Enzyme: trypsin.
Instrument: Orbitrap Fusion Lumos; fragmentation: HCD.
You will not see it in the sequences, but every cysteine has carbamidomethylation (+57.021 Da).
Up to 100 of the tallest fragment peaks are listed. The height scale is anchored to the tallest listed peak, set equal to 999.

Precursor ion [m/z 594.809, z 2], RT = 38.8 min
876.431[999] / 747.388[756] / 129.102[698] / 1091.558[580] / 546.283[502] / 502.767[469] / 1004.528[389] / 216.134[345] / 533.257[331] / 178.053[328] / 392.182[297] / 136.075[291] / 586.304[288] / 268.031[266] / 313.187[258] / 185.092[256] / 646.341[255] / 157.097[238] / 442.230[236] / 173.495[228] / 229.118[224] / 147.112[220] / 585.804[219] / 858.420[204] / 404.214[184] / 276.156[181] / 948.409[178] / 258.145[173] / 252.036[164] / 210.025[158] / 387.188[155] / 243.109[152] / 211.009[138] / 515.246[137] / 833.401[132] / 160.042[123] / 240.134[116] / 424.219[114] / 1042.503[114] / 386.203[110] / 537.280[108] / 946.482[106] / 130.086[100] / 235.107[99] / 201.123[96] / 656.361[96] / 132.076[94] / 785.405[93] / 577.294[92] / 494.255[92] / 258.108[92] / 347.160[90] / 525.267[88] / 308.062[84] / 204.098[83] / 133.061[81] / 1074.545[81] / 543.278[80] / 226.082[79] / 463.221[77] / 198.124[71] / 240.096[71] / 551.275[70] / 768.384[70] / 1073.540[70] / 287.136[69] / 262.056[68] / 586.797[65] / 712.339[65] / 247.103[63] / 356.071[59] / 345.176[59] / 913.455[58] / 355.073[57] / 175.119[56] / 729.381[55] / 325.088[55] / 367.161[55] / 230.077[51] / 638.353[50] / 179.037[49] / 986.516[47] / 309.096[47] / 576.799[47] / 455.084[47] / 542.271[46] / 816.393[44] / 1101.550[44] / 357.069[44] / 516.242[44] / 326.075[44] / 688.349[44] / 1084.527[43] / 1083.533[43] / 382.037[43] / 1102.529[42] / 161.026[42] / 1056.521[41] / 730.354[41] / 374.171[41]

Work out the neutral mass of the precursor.
(m/z − 1.00728) × 2 = 1187.603 Da.

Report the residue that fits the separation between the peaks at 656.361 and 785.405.
Delta = 129.044; match: glutamate (E) (residue mass 129.043).

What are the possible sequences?
KQWRGEQEK - 85%; or KQRWGEQEK - 10%
The peaks leave doubt about the order of one residue pair.

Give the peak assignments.
147.11: y1, 276.16: y2, 404.21: y3, 533.26: y4, 656.36: b5, 785.41: b6, 913.46: b7, 1042.50: b8, 129.10: y1-H2O, 130.09: y1-NH3, 258.15: y2-H2O, 386.20: y3-H2O, 387.19: y3-NH3, 515.25: y4-H2O, 240.13: b2-NH3, 638.35: b5-H2O, 768.38: b6-NH3, 585.80: precursor-H2O 2+, 586.30: precursor-H2O 2+ iso1

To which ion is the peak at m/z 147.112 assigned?
The peak at m/z 147.112 is assigned to y1, which represents the last residue (K), charge 1+.

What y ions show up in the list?
y1, y2, y3 and y4.